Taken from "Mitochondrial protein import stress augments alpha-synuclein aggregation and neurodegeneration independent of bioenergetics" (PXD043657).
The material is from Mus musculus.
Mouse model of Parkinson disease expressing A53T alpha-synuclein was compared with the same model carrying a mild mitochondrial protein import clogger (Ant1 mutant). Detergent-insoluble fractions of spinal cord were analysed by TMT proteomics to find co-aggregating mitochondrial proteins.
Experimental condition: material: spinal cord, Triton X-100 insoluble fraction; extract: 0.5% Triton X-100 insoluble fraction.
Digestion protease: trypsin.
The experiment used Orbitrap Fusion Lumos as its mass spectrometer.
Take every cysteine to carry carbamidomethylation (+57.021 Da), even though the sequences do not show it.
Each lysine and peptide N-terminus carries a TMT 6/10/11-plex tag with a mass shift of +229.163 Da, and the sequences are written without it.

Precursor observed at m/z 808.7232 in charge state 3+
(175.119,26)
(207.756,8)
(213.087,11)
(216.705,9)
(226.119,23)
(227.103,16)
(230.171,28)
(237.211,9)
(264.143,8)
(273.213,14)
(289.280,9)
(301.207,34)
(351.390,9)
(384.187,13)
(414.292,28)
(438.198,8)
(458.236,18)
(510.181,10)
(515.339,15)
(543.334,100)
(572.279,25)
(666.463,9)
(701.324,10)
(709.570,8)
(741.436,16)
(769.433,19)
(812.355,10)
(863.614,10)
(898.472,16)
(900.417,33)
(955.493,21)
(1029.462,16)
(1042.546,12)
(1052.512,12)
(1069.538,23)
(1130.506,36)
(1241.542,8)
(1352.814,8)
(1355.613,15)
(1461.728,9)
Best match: ALEPEEGNPQTEAQENGPER - secure, 99%
Modified residues: only the fixed ones | Elemental formula: C97[13C]4H159N28[15N]O40 | Calculated mass: 2423.1404 Da | Precursor error: +3.1 ppm | From protein: 17S U2 SnRNP complex component HTATSF1 (Htatsf1, Q8BGC0) | Protein's organism: Mus musculus | Precursor neutral mass: 2423.148 Da | Order not shown by the fragments: P4-E5, P9-Q10, A13-Q14, G17-E19
Fragment annotation: 175.12 -> y1, 226.12 -> int(PQ), 227.10 -> int(EP), 230.17 -> whole tag, 273.21 -> a1, 301.21 -> b1, 384.19 -> y3-17, 414.29 -> b2, 458.24 -> y4, 515.34 -> a3, 543.33 -> b3, 572.28 -> y5, 701.32 -> y6, 741.44 -> a5, 769.43 -> b5, 812.36 -> y7-17, 898.47 -> b6, 900.42 -> y8, 955.49 -> b7, 1029.46 -> y9, 1052.51 -> b8-17, 1069.54 -> b8, 1130.51 -> y10, 1241.54 -> y11-17, 1355.61 -> y12